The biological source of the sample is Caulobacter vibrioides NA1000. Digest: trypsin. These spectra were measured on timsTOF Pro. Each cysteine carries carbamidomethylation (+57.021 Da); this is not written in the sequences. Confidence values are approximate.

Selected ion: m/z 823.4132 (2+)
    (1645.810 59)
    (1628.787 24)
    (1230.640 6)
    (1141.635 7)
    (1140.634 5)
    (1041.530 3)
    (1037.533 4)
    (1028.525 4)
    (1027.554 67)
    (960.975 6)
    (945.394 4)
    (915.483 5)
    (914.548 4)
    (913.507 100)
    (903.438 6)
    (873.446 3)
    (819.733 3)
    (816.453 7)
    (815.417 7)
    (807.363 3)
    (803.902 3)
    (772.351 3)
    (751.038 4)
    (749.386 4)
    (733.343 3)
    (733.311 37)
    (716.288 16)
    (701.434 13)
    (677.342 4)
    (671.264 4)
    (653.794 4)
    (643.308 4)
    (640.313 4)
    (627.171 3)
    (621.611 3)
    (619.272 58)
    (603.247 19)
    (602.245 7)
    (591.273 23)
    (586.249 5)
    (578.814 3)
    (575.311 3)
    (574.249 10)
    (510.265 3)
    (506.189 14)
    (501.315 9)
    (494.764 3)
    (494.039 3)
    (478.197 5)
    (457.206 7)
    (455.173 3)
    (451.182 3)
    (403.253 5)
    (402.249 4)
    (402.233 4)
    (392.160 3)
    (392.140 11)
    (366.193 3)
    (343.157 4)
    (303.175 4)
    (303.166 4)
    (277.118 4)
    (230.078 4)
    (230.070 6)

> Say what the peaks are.
303.18: y(2), 402.25: y(3), 501.32: y(4), 701.43: y(6), 816.45: y(7), 913.51: y(8), 1027.55: y(9), 1140.63: y(10), 277.12: b(2), 392.14: b(3), 506.19: b(4), 619.27: b(5), 733.31: b(6), 945.39: b(8), 602.25: b(5)-NH3, 716.29: b(6)-NH3, 591.27: a(5), 1645.81: prec, 230.08: int(DN), 457.21: int(DNIN), 1141.64: y(10) isotope

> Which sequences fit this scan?
FEDNINPDSIVVQR
Certainty: 99%
Other candidates: none

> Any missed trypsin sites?
No, none.